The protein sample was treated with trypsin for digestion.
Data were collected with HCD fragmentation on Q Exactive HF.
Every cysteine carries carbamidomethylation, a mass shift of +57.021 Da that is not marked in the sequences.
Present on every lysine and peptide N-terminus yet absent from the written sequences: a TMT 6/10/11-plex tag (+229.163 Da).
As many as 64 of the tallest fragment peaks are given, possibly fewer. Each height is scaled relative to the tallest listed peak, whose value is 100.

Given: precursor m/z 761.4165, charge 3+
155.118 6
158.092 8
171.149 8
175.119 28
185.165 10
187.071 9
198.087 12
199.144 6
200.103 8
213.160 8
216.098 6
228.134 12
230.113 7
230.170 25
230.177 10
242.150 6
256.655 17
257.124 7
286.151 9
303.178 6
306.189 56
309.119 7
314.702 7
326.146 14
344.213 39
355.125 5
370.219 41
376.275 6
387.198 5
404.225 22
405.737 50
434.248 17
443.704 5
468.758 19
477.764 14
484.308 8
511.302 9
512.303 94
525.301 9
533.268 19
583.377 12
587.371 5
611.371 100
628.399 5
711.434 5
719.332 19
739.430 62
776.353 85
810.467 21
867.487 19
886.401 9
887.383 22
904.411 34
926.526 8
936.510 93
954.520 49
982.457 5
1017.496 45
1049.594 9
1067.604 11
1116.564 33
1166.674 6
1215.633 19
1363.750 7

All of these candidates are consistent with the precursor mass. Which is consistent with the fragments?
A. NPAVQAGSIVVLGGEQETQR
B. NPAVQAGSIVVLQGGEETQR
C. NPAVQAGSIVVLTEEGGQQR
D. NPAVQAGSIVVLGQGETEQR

Choose B, NPAVQAGSIVVLQGGEETQR.

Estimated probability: 99%
Peaks accounted for: 158.09 = y1-NH3 | 171.15 = int(VV-CO) | 175.12 = y1 | 185.17 = int(IV-CO) | 187.07 = int(GE) | 198.09 = int(AGS-H2O) | 199.14 = int(VV) | 200.10 = int(QA) | 213.16 = int(IV) | 216.10 = int(AGS) | 228.13 = int(VQ) | 230.11 = int(TQ) | 230.17 = whole tag | 242.15 = int(LQ) | 257.12 = int(QAG) | 286.15 = y2-NH3 | 303.18 = y2 | 344.21 = b1 | 387.20 = y3-NH3 | 404.23 = y3 | 443.70 = y8-H2O++ | 484.31 = a3 | 512.30 = b3 | 533.27 = y4 | 583.38 = a4 | 611.37 = b4 | 711.43 = a5 | 719.33 = y6 | 739.43 = b5 | 776.35 = y7 | 810.47 = b6 | 867.49 = b7 | 886.40 = y8-H2O | 887.38 = y8-NH3 | 904.41 = y8 | 926.53 = a8 | 936.51 = b8-H2O | 954.52 = b8 | 1017.50 = y9 | 1049.59 = b9-H2O | 1067.60 = b9 | 1116.56 = y10 | 1166.67 = b10 | 1215.63 = y11